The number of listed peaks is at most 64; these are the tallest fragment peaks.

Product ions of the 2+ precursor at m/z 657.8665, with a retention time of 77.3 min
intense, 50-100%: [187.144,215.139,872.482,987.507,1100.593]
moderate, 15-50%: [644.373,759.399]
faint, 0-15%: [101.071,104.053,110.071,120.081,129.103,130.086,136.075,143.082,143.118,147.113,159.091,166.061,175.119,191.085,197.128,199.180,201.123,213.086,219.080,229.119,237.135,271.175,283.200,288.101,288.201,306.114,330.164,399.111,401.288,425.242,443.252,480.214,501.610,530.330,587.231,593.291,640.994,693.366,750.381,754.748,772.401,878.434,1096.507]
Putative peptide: TLIDLDNEILR
Confidence: 0.99
Formula: C57H99N15O20 | Matched intensity: 81% | Backbone bonds with an ion: 9 of 10
Interpreted peaks:
* 175.12 = y1
* 187.14 = a2
* 197.13 = b2-H2O
* 201.12 = internal ID-CO
* 215.14 = b2
* 229.12 = internal ID
* 271.18 = y2-NH3
* 288.20 = y2
* 401.29 = y3
* 425.24 = b4-H2O
* 443.25 = b4
* 530.33 = y4
* 644.37 = y5
* 759.40 = y6
* 872.48 = y7
* 987.51 = y8
* 1100.59 = y9

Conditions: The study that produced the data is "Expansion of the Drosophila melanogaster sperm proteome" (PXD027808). Organism: Drosophila melanogaster. Sample details: strain: w1118; material: sperm from seminal vesicles; time: 7 days old; medium: cornmeal medium. Cleaved with trypsin. The mass spectrometer was Q Exactive.